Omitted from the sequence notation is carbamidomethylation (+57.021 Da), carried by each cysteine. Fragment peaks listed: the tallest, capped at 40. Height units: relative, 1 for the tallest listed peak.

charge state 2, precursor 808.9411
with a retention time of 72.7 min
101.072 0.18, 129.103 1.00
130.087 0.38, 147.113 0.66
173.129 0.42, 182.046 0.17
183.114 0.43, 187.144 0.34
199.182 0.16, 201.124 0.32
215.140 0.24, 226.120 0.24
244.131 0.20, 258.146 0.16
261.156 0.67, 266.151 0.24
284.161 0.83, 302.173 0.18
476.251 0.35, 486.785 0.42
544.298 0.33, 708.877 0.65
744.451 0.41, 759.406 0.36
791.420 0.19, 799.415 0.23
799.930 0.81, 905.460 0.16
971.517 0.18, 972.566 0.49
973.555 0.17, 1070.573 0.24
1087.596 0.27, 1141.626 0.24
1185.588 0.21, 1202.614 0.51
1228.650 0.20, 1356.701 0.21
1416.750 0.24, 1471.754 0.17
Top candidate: VTTLDN(deam)GLRVASQNK
How sure: 0.99
Modified residues: deamidation on N6; Elemental formula: C67H117N21O25; Monoisotopic mass: 1615.8529 Da; Mass error: +9.1 ppm; Explained intensity: 85%; Backbone bonds with an ion: 12 of 14
Peak labels:
147.113	y_1
261.156	y_2
476.251	y_4
972.566	y_9
486.785	y_9²⁺
1087.596	y_10
544.298	y_10²⁺
1202.614	y_11
1416.750	y_13
708.877	y_13²⁺
759.406	y_14²⁺
201.124	b_2
302.173	b_3
971.517	b_9
1070.573	b_10
1141.626	b_11
1228.650	b_12
1356.701	b_13
129.103	y_1-H2O
130.087	y_1-NH3
244.131	y_2-NH3
1185.588	y_11-NH3
183.114	b_2-H2O
284.161	b_3-H2O
173.129	a_2
799.930	prec-H2O²⁺
187.144	internal TL-CO
215.140	internal TL
258.146	internal VAS
101.072	imm. Q

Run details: This sample is of Homo sapiens origin. Sample details: method: Q Exactive, LC-MS/MS. The proteins had been digested by trypsin. Ions fragmented via HCD.